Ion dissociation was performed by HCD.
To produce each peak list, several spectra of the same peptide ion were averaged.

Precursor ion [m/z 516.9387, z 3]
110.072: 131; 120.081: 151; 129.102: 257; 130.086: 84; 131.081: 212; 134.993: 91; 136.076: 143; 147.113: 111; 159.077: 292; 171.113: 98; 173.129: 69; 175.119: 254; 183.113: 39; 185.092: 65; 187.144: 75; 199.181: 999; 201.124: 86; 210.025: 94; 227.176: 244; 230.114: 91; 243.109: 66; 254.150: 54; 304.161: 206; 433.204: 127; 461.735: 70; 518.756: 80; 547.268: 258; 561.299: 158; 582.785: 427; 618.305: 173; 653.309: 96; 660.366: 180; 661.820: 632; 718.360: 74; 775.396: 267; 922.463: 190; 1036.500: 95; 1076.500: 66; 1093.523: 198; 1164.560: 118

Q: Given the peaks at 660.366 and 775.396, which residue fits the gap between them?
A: Gap: 115.030 | Match: aspartate (D) | Residue mass: 115.027

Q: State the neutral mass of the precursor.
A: From (m/z − 1.00728) × 3 we get 1547.794 Da.

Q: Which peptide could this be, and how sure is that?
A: IISAAGNFDVKEER (very strong, 99%)

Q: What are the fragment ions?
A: 120.081 imm(F); 131.081 internal-SA-28; 159.077 internal-SA; 173.129 internal-IS-28; 175.119 y1; 183.113 internal-IS-18; 199.181 a2; 201.124 internal-IS; 227.176 b2; 230.114 internal-SAA; 243.109 internal-AGN; 304.161 y2; 433.204 y3; 461.735 y7^2; 518.756 y8^2; 547.268 y9^2; 561.299 y4; 582.785 y10^2; 618.305 y11^2; 653.309 y12-17^2; 660.366 y5; 661.820 y12^2; 718.360 y13^2; 775.396 y6; 922.463 y7; 1036.500 y8; 1076.500 y9-17; 1093.523 y9; 1164.560 y10

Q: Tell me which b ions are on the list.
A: b2.

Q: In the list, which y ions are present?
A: y1, y2, y3, y4, y5, y6, y7, y8, y9, y10, y11, y12 and y13.